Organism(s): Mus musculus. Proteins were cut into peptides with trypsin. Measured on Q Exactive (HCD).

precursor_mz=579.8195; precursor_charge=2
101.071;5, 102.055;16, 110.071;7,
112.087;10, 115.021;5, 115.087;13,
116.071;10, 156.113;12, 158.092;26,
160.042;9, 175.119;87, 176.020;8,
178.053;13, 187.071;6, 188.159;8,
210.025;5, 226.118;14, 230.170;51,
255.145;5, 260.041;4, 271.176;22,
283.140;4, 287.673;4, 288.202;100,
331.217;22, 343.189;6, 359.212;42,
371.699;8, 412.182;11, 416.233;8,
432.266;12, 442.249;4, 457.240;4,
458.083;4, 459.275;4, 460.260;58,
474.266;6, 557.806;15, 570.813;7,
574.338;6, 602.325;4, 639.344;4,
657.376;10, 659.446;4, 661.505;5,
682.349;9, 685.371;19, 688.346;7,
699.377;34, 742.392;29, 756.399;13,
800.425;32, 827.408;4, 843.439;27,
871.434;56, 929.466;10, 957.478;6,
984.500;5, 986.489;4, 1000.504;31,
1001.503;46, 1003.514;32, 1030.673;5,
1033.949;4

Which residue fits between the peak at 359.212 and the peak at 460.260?
The spacing of 101.048 matches threonine (T), whose residue mass is 101.048.

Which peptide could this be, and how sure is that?
* [+229.1629]-ETPQGELR, 99%

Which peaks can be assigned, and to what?
* 288.202 = y2
* 175.119 = y1
* 460.260 = b2
* 871.434 = b6
* 230.170 = cleaved tag
* 359.212 = b1
* 699.377 = y6
* 800.425 = y7
* 742.392 = b5
* 843.439 = a6
* 158.092 = y1-NH3
* 331.217 = a1
* 271.176 = y2-NH3
* 685.371 = b4
* 102.055 = immonium E
* 226.118 = int(PQ)
* 432.266 = a2
* 412.182 = int(PQGE)
* 657.376 = a4
* 112.087 = immonium R-NH3
* 682.349 = y6-NH3
* 570.813 = precursor-H2O^2
* 187.071 = int(GE)
* 474.266 = y4
* 101.071 = immonium Q
* 457.240 = y4-NH3
* 442.249 = b2-H2O
* 602.325 = y5
* 283.140 = int(PQG)

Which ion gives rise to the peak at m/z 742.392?
At m/z 742.392: b5, corresponding to the first 5 residues (ETPQG), charge 1+.

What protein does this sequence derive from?
SH3 domain-binding protein 5-like (Sh3bp5l, Q99LH9), residues 12 to 19; it is shared, with other genes numbering 1.